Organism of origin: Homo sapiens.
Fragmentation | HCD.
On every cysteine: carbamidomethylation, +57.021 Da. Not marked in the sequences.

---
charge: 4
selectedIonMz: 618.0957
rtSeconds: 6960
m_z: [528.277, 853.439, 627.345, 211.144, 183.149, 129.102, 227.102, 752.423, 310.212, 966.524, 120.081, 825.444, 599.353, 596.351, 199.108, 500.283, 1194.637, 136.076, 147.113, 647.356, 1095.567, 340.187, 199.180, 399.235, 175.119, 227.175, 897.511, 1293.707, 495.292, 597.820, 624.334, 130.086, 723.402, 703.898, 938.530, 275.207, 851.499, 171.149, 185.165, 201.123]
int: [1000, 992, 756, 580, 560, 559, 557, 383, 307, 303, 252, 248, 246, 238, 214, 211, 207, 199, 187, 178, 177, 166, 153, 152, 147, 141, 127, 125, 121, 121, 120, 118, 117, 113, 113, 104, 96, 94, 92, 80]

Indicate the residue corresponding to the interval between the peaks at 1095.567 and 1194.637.
Difference 99.070, in line with valine (V) (residue mass 99.068).

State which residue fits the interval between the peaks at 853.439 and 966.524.
The spacing of 113.085 matches leucine or isoleucine (L/I), whose residue mass is 113.084.

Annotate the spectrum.
y1-H2O at 129.102, y1-NH3 at 130.086, immonium Y at 136.076, y1 at 147.113, internal-LP-CO at 183.149, internal-PE-CO at 199.108, internal-LP at 211.144, internal-PE at 227.102, y2 at 275.207, internal-PLV at 310.212, internal-PEL at 340.187, b3 at 399.235, y4 at 495.292, a4 at 500.283, b4 at 528.277, y10 2+ at 597.820, a5 at 599.353, y5 at 624.334, b5 at 627.345, y11 2+ at 647.356, y12 2+ at 703.898, y6 at 723.402, b13 2+ at 752.423, a7 at 825.444, y7 at 851.499, b7 at 853.439, a8 at 938.530, b8 at 966.524, y9 at 1095.567, y10 at 1194.637, y11 at 1293.707

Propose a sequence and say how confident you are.
RIEEVPELPLVVEDKVEGYKK
Assignment confidence: very high, 99%
Not ruled out: none

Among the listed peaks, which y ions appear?
y1, y2, y4, y5, y6, y7, y9, y10, y11 and y12.

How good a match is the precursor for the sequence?
Taking 618.0954 as the calculated m/z, the error equals +0.4 ppm.

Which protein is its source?
Large ribosomal subunit protein uL4 (RPL4, P36578), residues 143 to 163.